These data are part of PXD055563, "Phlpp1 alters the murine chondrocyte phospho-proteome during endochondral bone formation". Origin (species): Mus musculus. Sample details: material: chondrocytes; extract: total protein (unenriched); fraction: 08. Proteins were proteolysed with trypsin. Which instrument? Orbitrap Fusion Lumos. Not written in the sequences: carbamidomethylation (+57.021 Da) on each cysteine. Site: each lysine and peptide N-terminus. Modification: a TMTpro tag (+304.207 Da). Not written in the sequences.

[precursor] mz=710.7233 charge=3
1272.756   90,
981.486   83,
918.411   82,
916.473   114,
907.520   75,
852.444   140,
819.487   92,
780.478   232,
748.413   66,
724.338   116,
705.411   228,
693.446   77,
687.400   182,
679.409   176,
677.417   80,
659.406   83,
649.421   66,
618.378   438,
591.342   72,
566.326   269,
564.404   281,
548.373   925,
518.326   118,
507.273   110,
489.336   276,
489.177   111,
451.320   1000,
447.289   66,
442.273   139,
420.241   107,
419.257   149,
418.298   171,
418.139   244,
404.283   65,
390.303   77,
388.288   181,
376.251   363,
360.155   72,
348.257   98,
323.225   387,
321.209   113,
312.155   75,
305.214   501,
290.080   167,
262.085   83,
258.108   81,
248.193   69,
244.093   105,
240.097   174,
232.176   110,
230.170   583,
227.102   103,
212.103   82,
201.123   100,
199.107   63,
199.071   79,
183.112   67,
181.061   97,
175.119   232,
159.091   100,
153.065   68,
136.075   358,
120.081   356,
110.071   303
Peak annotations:
| m/z | ion |
|---|---|
| 451.320 | y1 |
| 564.404 | y2 |
| 693.446 | y3 |
| 780.478 | y4 |
| 447.289 | y5^2 |
| 376.251 | b1 |
| 489.336 | b2 |
| 618.378 | b3 |
| 705.411 | b4 |
| 852.444 | b5 |
| 981.486 | b6 |
| 687.400 | b4-18 |
| 348.257 | a1 |
| 677.417 | a4 |
| 305.214 | whole tag |
Best hit: AIESM[Oxidation]EQQLSELK (prob. 99%)
Modified residues: oxidation on M5; Monoisotopic mass: 2129.1535 Da; Protein: Nucleoprotein TPR (Tpr, F6ZDS4); Observed mass: 2129.148 Da; Order not shown by the fragments: none